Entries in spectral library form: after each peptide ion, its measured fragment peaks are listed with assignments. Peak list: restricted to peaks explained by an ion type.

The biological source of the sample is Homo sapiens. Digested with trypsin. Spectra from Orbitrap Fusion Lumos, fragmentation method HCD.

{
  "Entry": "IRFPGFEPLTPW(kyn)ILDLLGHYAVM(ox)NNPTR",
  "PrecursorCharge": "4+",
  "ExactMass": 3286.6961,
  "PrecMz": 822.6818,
  "ms2": [[183.149, 10, "internal PL-CO"], [211.144, 11, "internal PL"], [288.134, 19, "internal PW(kyn)"], [312.191, 15, "internal PLT"], [401.218, 10, "internal PW(kyn)I"], [424.228, 8, "b7^2+"], [472.754, 23, "b8^2+"], [571.333, 9, "b5"], [579.821, 10, "b10^2+"], [710.698, 15, "y18^3+"], [718.401, 23, "b6"], [748.342, 10, "y6"], [808.896, 11, "y14^2+"], [819.454, 14, "a7"], [833.436, 9, "y15-CH4SO^2+"], [847.445, 100, "b7"], [865.438, 26, "y15^2+"], [918.445, 11, "y8"], [921.981, 12, "y16^2+"], [922.483, 19, "y16^2+ M+1"], [1017.011, 8, "y17^2+"], [1017.518, 16, "y17^2+ M+1"], [1029.585, 8, "a9"], [1033.549, 15, "y18-CH4SO^2+"], [1057.578, 26, "b9"], [1065.545, 77, "y18^2+"], [1081.505, 14, "y9"], [1116.070, 18, "y19^2+"], [1130.631, 10, "a10"], [1140.624, 15, "b10-H2O"], [1158.631, 35, "b10"], [1211.598, 10, "y11-CH4SO"], [1212.625, 11, "b21-NH3^2+"], [1221.141, 8, "b21^2+"], [1221.644, 18, "b21^2+ M+1"], [1275.587, 18, "y11"]]
}
Reliability: 90%